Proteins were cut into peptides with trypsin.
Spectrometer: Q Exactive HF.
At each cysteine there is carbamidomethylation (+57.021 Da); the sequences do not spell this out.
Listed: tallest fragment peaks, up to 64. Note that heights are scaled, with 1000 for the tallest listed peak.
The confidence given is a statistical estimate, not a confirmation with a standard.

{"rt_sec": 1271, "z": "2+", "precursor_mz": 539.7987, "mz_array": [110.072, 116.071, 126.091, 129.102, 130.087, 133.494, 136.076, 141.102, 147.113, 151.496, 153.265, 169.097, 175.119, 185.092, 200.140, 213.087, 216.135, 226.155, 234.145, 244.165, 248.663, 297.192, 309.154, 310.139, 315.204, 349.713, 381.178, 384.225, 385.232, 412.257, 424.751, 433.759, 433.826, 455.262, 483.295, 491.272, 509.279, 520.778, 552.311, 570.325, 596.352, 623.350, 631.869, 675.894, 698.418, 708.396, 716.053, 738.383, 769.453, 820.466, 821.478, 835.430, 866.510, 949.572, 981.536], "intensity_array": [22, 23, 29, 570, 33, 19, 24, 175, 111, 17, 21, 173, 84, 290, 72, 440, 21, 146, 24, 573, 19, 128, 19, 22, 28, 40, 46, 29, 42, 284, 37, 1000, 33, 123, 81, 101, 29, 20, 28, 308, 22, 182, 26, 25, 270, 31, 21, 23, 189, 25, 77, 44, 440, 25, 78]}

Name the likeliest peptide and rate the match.
  PDPAKSAPAPK: confident

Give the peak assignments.
y1 147.113
y2 244.165
y3 315.204
y4 412.257
y5 483.295
y6 570.325
y7 698.418
y7++ 349.713
y8 769.453
y8++ 385.232
y9 866.510
y9++ 433.759
y10 981.536
y10++ 491.272
b2 213.087
b3 310.139
b4 381.178
b9 835.430
y1-H2O 129.102
y1-NH3 130.087
y2-H2O 226.155
y3-H2O 297.192
y6-H2O 552.311
y9-H2O++ 424.751
a2 185.092
int PA-CO 141.102
int PA 169.097
int AK 200.140
int KS 216.135
int PAKS 384.225
int PAKSA 455.262

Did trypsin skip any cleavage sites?
n = 1; after K5.

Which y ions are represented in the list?
y1, y2, y3, y4, y5, y6, y7, y8, y9 and y10.

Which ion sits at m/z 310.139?
The ion at m/z 310.139 is b3, corresponding to the first 3 residues (PDP), charge 1+.

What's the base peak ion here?
The ion observed at m/z 433.759 is y9++. It represents the last 9 residues (PAKSAPAPK), charge 2+.